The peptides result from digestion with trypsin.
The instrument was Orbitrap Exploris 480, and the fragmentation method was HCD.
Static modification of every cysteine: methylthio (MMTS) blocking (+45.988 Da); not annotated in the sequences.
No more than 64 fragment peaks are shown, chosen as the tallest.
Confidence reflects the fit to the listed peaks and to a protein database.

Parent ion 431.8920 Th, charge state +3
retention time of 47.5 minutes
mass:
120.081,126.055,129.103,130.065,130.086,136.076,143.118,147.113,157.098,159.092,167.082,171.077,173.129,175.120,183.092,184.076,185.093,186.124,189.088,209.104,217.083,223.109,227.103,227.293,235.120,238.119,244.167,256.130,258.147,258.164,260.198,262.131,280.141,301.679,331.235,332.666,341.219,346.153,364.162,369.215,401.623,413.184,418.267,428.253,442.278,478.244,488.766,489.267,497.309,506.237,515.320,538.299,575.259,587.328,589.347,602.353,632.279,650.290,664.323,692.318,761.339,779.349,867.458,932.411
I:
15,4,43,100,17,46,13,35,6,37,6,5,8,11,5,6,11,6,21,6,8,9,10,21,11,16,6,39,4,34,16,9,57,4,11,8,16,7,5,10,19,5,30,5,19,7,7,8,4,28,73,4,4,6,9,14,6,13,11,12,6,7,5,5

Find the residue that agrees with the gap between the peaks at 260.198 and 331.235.
The peaks are 71.037 apart, matching alanine (A) with residue mass 71.037.

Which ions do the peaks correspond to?
129.103	y1-18
130.086	y1-17
147.113	y1
159.092	immonium W
238.119	int(PSA-18)
256.130	int(PSA)
258.164	y5(2+)
260.198	y2
262.131	b3-18
280.141	b3
301.679	y6(2+)
331.235	y3
346.153	int(HPE-18)
364.162	int(HPE)
369.215	int(PSAI)
413.184	int(PEW)
418.267	y4
478.244	a5
497.309	y5-18
506.237	b5
515.320	y5
602.353	y6
664.323	a6
692.318	b6
761.339	b7-18
779.349	b7

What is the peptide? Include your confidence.
AAHPEWSPSAIK
Estimated probability: 99%